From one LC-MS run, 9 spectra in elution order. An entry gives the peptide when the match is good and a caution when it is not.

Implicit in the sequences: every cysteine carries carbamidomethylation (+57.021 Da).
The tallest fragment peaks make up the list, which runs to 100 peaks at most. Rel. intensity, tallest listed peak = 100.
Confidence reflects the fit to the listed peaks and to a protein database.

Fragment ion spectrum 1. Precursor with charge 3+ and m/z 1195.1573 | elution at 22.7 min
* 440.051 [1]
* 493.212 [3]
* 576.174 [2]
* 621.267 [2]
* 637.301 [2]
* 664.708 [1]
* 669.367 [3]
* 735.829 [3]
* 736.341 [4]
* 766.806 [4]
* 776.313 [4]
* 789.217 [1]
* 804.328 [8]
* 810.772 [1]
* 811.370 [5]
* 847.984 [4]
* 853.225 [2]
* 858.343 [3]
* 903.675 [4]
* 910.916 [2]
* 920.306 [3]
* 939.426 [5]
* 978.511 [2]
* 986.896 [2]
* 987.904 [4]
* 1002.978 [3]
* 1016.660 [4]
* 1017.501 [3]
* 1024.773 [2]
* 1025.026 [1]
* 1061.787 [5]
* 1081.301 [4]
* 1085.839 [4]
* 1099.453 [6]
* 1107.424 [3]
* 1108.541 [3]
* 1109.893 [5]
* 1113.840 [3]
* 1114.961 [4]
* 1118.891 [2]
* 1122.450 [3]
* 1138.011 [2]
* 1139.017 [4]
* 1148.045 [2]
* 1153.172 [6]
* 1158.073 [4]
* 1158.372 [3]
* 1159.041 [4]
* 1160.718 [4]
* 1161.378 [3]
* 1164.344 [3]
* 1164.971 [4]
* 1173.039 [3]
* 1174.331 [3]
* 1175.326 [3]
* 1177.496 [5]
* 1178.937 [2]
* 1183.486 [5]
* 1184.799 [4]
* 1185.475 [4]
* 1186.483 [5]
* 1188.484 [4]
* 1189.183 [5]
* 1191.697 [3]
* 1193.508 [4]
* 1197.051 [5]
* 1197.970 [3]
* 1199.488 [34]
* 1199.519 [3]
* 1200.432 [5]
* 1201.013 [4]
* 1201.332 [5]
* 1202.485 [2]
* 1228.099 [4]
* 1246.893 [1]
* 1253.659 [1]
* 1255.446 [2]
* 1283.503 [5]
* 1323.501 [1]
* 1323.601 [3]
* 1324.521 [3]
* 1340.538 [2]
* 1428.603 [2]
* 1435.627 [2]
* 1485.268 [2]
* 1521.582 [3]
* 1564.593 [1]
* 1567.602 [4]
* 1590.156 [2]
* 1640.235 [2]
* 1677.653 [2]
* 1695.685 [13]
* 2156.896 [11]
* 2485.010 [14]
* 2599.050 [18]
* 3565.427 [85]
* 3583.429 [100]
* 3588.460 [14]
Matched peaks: 637.301 = y6, 811.370 = y8, 939.426 = y9, 735.829 = y14^2, 2156.896 = y20, 1122.450 = y21^2, 1199.488 = y23^2, 2485.010 = y24, 2599.050 = y25, 493.212 = b5, 621.267 = b6, 1099.453 = b10, 1186.483 = b11, 1283.503 = b12, 1340.538 = b13, 804.328 = b8-18, 1323.501 = b13-17, 3583.429 = precursor
ID: QGGYSQSNYNSPGSGQNY[+79.9663]SGPPSSYQSSQGGYGR
ID confidence: fair
Lower-ranked matches: QGGYSQSNYNSPGSGQNYSGPPSSY[+79.9663]QSSQGGYGR (speculative)

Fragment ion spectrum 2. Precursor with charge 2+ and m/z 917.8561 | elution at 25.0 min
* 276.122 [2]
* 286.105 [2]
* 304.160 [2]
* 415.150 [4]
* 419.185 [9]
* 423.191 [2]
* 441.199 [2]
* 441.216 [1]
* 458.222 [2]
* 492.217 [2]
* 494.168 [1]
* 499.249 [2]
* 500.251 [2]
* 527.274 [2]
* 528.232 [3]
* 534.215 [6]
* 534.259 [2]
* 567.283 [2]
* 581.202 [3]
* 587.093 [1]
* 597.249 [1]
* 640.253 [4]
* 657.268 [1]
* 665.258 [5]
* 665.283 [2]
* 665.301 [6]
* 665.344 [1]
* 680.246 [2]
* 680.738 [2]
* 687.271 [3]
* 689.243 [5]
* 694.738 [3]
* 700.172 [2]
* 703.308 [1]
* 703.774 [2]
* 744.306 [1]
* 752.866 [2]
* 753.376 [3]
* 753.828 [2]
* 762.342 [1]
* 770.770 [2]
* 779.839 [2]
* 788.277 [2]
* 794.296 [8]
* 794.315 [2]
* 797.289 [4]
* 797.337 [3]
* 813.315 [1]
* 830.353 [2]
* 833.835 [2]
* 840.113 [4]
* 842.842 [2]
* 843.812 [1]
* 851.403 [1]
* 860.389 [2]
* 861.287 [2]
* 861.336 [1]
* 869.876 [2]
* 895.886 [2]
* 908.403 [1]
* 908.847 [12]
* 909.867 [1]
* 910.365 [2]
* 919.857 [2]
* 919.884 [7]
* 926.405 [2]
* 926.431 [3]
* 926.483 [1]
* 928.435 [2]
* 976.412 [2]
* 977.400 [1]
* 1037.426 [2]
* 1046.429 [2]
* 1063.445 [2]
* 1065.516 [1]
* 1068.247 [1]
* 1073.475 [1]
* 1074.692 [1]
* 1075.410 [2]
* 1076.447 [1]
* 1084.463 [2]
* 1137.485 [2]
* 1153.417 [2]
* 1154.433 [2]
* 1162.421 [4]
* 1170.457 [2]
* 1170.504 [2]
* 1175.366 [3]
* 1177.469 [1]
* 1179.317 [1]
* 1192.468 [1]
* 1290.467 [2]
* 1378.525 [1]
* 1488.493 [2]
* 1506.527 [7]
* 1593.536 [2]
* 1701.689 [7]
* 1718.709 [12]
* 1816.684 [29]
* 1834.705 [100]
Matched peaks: 304.160 = y2, 419.185 = y3, 534.215 = y4, 665.258 = y5, 794.296 = y6, 581.202 = y9^2, 1290.467 = y10, 689.243 = y11^2, 1506.527 = y12, 1593.536 = y13, 797.289 = y13^2, 458.222 = b4, 1170.457 = b10, 976.412 = y8-98, 1063.445 = y9-98, 1192.468 = y10-98, 640.253 = y11-98^2, 680.246 = y11-18^2, 680.738 = y11-17^2, 1488.493 = y12-18, 788.277 = y13-18^2, 441.199 = b4-17, 528.232 = b5-17, 657.268 = b6-17, 744.306 = b7-17, 830.353 = b8-98, 1153.417 = b10-17, 908.847 = precursor-18^2, 1834.705 = precursor
ID: QLSESESS[+79.9663]LEMDDER
ID confidence: good
Lower-ranked matches: QLSESES[+79.9663]SLEMDDER (speculative)
Mods: phosphorylation on S8; Order not shown by the fragments: Q1-L2, S7-L9, E14-R15

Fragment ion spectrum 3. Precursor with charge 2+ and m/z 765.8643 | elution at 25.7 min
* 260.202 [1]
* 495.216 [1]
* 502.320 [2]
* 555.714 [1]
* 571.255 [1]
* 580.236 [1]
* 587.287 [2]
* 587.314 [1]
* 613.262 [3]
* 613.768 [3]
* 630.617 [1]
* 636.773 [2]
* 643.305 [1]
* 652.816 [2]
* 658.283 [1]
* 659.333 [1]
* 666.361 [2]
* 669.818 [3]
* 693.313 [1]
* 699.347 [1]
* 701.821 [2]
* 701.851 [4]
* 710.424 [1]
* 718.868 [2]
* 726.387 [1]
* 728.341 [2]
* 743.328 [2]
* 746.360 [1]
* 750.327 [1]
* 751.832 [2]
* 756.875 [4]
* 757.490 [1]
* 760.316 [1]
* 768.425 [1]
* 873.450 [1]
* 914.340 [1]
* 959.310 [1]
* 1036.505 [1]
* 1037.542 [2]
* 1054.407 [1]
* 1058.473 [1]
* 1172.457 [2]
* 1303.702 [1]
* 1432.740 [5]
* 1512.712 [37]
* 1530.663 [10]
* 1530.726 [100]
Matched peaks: 260.202 = y2, 502.320 = y4, 873.450 = y6, 1036.505 = y7, 587.287 = y8^2, 495.216 = b4, 658.283 = b5, 728.341 = y5-17, 643.305 = y9-17^2, 756.875 = precursor-18^2, 1530.726 = precursor
ID: EVEHYKY[+79.9663]ELLK
ID confidence: good
Lower-ranked matches: n/a
Mods: phosphorylation on Y7; Order not shown by the fragments: E1-E3, K6-Y7, E8-L9, L10-K11

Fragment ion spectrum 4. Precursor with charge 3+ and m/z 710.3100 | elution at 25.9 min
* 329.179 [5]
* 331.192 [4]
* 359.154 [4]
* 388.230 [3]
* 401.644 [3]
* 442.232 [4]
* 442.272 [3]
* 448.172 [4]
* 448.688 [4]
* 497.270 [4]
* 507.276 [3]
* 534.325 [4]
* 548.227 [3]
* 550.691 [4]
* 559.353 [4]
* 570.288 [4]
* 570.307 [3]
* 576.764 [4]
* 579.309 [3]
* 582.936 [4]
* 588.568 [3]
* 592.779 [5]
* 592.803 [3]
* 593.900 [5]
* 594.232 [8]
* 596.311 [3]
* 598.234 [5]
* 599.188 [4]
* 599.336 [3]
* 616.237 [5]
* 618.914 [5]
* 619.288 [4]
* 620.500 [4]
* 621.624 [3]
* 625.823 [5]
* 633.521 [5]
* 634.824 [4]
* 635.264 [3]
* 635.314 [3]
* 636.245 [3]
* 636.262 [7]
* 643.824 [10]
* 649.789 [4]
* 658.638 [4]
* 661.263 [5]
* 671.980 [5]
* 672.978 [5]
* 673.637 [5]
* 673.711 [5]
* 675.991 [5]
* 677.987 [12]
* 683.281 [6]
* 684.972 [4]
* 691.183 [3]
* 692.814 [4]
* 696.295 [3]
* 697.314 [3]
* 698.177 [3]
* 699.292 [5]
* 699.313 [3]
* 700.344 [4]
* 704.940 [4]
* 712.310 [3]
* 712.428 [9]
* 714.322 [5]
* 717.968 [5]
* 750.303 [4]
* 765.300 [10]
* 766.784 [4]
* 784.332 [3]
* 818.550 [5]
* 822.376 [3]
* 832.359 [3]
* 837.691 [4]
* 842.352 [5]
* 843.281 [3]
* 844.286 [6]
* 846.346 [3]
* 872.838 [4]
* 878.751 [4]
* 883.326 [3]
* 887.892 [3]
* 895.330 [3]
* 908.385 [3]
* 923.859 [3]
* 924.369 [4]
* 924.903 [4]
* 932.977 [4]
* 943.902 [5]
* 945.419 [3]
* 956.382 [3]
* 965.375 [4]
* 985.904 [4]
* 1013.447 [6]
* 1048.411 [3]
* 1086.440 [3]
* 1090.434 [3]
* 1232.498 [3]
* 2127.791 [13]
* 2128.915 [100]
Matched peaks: 843.281 = y7, 550.691 = y10^2, 599.336 = b5, 712.428 = b6, 579.309 = b11^2, 643.824 = b12^2, 1232.498 = y12-98, 442.232 = b8-17^2, 570.307 = b11-18^2, 634.824 = b12-18^2, 635.314 = b12-17^2, 2128.915 = precursor
ID: KLEEVLSTEGAEENGNS[+79.9663]DK
ID confidence: good
Lower-ranked matches: n/a
Mods: phosphorylation on S17; Order not shown by the fragments: K1-V5, S7-E9, G10-A11, E13-K19

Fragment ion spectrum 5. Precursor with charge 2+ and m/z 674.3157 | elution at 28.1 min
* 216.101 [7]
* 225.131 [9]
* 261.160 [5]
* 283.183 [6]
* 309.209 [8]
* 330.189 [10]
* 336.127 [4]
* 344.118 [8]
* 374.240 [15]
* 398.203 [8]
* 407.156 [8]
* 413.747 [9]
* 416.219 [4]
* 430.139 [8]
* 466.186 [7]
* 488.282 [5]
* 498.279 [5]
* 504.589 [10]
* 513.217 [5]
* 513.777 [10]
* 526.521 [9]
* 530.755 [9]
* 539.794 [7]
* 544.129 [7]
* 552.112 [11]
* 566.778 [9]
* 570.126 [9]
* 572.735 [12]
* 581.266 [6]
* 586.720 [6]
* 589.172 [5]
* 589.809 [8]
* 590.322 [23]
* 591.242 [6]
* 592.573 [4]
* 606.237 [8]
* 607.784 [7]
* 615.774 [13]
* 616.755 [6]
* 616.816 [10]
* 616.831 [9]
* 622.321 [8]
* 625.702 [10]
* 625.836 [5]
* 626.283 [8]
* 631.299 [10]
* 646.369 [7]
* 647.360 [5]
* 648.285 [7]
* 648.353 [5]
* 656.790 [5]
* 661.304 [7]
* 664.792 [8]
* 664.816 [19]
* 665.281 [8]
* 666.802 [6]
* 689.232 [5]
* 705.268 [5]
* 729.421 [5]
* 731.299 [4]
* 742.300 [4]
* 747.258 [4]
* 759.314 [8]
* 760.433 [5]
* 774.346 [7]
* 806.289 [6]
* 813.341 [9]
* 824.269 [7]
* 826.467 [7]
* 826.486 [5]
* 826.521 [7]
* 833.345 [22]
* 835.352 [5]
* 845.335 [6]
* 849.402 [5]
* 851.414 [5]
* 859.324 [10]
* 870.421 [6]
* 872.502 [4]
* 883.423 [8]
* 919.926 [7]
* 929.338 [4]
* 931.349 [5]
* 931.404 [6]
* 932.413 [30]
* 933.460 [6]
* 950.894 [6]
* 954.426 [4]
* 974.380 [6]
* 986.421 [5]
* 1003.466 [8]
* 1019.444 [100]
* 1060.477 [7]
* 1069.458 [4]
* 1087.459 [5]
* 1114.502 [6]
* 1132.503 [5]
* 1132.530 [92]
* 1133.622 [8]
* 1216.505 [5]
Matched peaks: 261.160 = y2, 374.240 = y3, 590.322 = y5, 833.345 = y6, 932.413 = y7, 1019.444 = y8, 1132.530 = y9, 566.778 = y9^2, 216.101 = b2, 416.219 = b4, 845.335 = b7, 974.380 = b8, 1087.459 = b9, 1114.502 = y9-18, 398.203 = b4-18, 1069.458 = b9-18, 430.139 = int(SVY[+79.9663])
ID: SQISVY[+79.9663]SELNK
ID confidence: firm
Lower-ranked matches: n/a
Mods: phosphorylation on Y6; Order not shown by the fragments: S1-Q2, N10-K11

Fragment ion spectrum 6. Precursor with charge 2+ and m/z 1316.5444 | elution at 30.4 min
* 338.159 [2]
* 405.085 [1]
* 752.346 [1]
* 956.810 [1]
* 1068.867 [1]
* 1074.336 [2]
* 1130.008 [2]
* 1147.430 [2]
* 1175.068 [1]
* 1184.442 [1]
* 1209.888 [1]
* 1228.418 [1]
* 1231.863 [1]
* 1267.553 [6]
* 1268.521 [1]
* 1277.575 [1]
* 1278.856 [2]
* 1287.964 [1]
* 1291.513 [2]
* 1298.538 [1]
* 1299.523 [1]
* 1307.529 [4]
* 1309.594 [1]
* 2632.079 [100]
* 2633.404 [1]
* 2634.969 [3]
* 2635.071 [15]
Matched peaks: 1267.553 = precursor-98^2, 1307.529 = precursor-18^2, 2632.079 = precursor
ID: GLNTSQESDDDILDESSS[+79.9663]PEGTQK
ID confidence: speculative
Lower-ranked matches: GLNTSQES[+79.9663]DDDILDESSSPEGTQK (speculative); GLNTS[+79.9663]QESDDDILDESSSPEGTQK (speculative); GLNTSQESDDDILDESSSPEGT[+79.9663]QK (speculative)

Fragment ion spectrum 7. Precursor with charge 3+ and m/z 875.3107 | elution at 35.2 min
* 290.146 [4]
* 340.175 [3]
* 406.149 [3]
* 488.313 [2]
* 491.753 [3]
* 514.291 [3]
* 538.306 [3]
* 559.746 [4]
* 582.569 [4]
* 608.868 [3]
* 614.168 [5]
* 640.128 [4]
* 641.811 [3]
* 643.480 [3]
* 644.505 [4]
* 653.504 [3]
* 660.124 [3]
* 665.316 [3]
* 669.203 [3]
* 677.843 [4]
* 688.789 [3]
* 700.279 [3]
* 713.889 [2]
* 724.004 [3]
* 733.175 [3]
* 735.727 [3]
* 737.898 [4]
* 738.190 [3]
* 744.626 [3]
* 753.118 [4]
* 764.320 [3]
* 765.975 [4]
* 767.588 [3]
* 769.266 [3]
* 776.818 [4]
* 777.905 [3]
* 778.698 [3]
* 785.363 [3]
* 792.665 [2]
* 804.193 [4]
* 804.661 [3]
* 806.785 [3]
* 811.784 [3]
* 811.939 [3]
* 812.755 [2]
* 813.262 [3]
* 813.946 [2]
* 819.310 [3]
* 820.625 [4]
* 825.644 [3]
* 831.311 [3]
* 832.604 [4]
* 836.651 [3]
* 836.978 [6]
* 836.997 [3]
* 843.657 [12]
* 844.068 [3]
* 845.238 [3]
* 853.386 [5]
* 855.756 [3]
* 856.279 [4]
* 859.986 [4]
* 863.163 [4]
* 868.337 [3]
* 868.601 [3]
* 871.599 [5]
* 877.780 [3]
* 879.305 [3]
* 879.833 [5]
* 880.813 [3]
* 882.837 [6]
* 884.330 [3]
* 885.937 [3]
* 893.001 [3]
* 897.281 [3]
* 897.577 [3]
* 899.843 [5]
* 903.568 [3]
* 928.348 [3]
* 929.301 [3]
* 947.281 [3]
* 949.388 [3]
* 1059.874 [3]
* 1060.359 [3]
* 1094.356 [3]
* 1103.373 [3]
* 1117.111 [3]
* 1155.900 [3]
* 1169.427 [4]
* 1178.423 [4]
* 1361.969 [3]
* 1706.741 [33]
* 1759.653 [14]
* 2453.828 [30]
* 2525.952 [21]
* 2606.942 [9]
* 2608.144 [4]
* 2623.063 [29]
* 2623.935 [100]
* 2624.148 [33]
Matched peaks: 538.306 = y4, 785.363 = y6, 2453.828 = y20, 855.756 = b15^2, 1178.423 = y9-17, 806.785 = b15-98^2, 2623.935 = precursor
ID: AVSGY[+79.9663]QSHDDSSDNS[+79.9663]ECSFPFK
ID confidence: speculative
Lower-ranked matches: AVSGYQSHDDS[+79.9663]SDNS[+79.9663]ECSFPFK (speculative); AVS[+79.9663]GYQSHDDSSDNS[+79.9663]ECSFPFK (speculative); AVSGYQS[+79.9663]HDDSSDNS[+79.9663]ECSFPFK (speculative)

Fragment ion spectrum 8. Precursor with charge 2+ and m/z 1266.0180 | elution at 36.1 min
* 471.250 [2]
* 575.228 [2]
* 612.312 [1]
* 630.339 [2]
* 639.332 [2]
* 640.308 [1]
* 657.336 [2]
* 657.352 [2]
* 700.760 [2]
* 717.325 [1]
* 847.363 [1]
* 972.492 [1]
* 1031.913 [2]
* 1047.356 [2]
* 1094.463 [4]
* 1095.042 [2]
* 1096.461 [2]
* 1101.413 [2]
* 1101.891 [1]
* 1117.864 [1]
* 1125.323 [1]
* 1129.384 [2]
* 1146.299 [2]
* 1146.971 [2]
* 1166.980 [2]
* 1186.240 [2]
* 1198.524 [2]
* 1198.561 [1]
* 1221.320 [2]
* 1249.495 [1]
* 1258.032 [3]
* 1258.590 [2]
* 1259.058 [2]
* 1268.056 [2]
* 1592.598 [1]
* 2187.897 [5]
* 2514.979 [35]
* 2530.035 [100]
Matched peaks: 847.363 = y7, 471.250 = b5, 657.336 = b6, 1198.524 = b11, 639.332 = b6-18, 640.308 = b6-17
ID: SLGNVWPGEEEPCNDATT[+79.9663]PSYK
ID confidence: speculative
Lower-ranked matches: SLGNVWPGEEEPCNDATTPS[+79.9663]YK (speculative); SLGNVWPGEEEPCNDATTPSY[+79.9663]K (speculative); SLGNVWPGEEEPCNDAT[+79.9663]TPSYK (speculative)

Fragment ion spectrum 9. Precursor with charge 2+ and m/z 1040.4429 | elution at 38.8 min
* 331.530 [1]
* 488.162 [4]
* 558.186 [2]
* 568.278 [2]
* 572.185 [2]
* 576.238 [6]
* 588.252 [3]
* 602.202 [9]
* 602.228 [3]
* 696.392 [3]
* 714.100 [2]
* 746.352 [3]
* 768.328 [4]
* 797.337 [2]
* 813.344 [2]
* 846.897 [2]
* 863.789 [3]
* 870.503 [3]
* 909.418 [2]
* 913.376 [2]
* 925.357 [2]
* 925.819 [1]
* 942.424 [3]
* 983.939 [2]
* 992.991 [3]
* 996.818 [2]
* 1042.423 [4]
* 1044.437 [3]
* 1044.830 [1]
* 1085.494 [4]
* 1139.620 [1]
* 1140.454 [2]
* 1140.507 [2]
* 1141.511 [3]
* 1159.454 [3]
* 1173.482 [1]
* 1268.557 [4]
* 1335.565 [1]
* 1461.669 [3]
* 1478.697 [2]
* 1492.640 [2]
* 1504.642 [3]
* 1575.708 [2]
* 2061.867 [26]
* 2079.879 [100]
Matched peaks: 576.238 = y4, 746.352 = y6, 909.418 = y7, 1268.557 = y10, 1478.697 = y12, 488.162 = b4, 602.202 = b5, 1042.423 = b9, 1504.642 = b13, 1461.669 = y12-17, 1575.708 = y13-17, 2079.879 = precursor
ID: DEENNPLETEYGLSVY[+79.9663]K
ID confidence: good
Lower-ranked matches: DEENNPLETEYGLS[+79.9663]VYK (speculative)
Mods: phosphorylation on Y16; Order not shown by the fragments: D1-N4, P6-L7, E8-T9, G12-L13, S14-K17

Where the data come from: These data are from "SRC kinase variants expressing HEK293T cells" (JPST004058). Species sampled: Homo sapiens. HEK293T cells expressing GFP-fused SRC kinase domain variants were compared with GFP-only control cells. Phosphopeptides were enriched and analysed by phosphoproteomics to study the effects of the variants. The sample: strain: HEK293T; material: cell lysate; extract: TiO2 phosphopeptide enrichment. Enzymatic digestion was performed using trypsin.